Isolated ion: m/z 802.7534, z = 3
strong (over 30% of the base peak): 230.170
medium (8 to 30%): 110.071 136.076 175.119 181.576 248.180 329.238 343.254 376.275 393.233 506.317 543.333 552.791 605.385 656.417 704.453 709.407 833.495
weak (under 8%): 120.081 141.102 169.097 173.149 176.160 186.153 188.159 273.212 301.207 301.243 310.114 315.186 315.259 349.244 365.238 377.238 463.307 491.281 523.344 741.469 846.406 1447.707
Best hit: (tmt)-YLVVEPAEGDGALC(cam)LVC(cam)RR, probability 0.90
Modified residues: a TMT 6/10/11-plex tag on the N-terminus, carbamidomethylation on C14 and carbamidomethylation on C17
Monoisotopic mass: 2405.2398 Da
Explained intensity: 51%
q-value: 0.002
Taxon: Mus musculus
Order not fixed by the main ion series: P6-D10, G11-R18
Explained peaks: 175.119 -> y1 | 552.791 -> y9(2+) | 393.233 -> b1 | 506.317 -> b2 | 605.385 -> b3 | 704.453 -> b4 | 833.495 -> b5 | 846.406 -> y6-17 | 365.238 -> a1 | 136.076 -> immonium Y | 230.170 -> tag ion

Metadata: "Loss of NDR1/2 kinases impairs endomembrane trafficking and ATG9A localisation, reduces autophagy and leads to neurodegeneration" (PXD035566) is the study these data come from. organism=Mus musculus. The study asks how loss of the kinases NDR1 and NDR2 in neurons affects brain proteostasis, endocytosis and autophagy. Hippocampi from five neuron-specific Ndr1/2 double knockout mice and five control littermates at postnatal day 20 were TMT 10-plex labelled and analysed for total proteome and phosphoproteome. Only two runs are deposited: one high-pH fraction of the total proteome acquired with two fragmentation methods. The sample: strain: C57BL/6J background; material: hippocampus; time: postnatal day 20; extract: total proteome (phospho-enrichment flow-through), high-pH reversed-phase fraction; tmt mix: 5 control and 5 Ndr1/2 double knockout hippocampi; fraction: high-pH fraction 4. Digestion: trypsin. Acquired on Orbitrap Eclipse with HCD.